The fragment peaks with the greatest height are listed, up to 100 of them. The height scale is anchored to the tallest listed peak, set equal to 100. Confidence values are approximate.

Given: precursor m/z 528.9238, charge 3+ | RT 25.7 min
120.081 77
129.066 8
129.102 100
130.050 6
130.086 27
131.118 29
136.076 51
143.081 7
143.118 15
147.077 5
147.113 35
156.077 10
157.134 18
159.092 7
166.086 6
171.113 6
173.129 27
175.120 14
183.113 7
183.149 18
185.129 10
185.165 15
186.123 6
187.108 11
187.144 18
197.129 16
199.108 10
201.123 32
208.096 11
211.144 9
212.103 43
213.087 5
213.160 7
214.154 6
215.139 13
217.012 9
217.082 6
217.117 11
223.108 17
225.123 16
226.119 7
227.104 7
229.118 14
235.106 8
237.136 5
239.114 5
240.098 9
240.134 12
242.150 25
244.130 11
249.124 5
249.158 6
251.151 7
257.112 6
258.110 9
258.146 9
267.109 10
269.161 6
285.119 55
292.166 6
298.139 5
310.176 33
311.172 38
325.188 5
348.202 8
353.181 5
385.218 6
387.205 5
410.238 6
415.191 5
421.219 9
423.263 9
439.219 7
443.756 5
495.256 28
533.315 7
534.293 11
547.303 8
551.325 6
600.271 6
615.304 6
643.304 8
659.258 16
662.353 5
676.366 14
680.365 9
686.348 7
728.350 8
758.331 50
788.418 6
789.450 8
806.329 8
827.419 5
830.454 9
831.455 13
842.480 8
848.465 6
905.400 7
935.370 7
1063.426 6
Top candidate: VEREEDFEQLYK
P(correct): 99%
Mods: none; Molecular formula: C70H105N17O25; Precursor error: +1.8 ppm; Share of listed intensity explained: 36%; Neutral mass: 1583.750 Da
Peak annotations: y1 (147.113) | y2 (310.176) | y3 (423.263) | y5 (680.365) | b2 (229.118) | b3 (385.218) | b5 (643.304) | b6 (758.331) | b7 (905.400) | y1-H2O (129.102) | y1-NH3 (130.086) | y2-H2O (292.166) | y2-NH3 2+ (147.077) | y4-NH3 (534.293) | y5-H2O (662.353) | b4-NH3 2+ (249.124) | a2 (201.123) | int(ERE) (415.191) | imm. F (120.081) | imm. Y (136.076)

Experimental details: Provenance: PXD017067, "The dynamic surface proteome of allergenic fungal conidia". Live conidia washed in ammonium bicarbonate, shaved with trypsin for 5 min, filtered and dried; secreted proteins purified by C4 SPE and digested. Nano-RSLC C18 reversed-phase, Q Exactive Plus/HF, positive mode, Top10 DDA with HCD. Experimental condition: organism: Alternaria alternata; material: resting conidia. Digest: trypsin.